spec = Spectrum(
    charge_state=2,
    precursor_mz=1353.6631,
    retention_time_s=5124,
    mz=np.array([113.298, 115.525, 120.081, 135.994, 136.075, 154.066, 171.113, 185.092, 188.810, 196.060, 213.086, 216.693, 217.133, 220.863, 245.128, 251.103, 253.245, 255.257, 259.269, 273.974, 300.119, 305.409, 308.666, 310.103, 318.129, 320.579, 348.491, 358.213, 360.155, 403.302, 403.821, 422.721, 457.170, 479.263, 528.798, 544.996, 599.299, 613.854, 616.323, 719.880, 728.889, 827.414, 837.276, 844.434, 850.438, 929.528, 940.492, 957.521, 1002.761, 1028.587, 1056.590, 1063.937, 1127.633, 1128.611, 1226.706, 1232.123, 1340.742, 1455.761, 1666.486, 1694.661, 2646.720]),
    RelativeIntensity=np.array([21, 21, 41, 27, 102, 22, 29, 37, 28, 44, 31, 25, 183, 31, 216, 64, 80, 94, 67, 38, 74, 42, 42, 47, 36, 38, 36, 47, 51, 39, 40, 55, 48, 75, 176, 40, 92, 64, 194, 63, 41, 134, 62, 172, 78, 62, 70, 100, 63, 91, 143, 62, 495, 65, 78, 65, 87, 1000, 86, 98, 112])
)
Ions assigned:
| m/z | ion |
|---|---|
| 616.323 | b3 +(tmt)-RDD |
| 844.434 | b5 +VE |
| 957.521 | b6 +L |
| 1056.590 | b7 +V |
| 1127.633 | b8 +A |
| 1226.706 | b9 +V |
| 1340.742 | b10 +N |
| 1455.761 | b11 +D |
| 850.438 | b13^2 +PF |
| 599.299 | b3-NH3 |
| 827.414 | b5-NH3 |
| 940.492 | b6-NH3 |
| 719.880 | b11-NH3^2 |
| 929.528 | a6 |
| 171.113 | internal VA |
| 185.092 | internal DP-CO |
| 213.086 | internal DP |
| 217.133 | internal PF-CO |
| 245.128 | internal PF |
| 300.119 | internal TTD-H2O |
| 318.129 | internal TTD |
| 358.213 | internal PFI |
| 360.155 | internal DPF |
| 120.081 | immonium F |
| 136.075 | immonium Y |
Potential peptides:
#1 (tmt)-RDDVELVAVNDPFITTDYMTY (strong)
Formula: C118[13C]4H185N26[15N]O40S
Theoretical neutral mass: 2705.3097 Da
Mass error: +0.7 ppm
Matched intensity: 64%
Stretches of unproven order: R1-D3, V4-E5, P12-F13, I14-Y21

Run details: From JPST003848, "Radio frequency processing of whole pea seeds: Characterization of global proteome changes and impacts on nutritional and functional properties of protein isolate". This one is from Lathyrus oleraceus subsp. oleraceus. Sample details: material: seed protein isolate. enzyme=trypsin. Spectra were acquired on Q Exactive.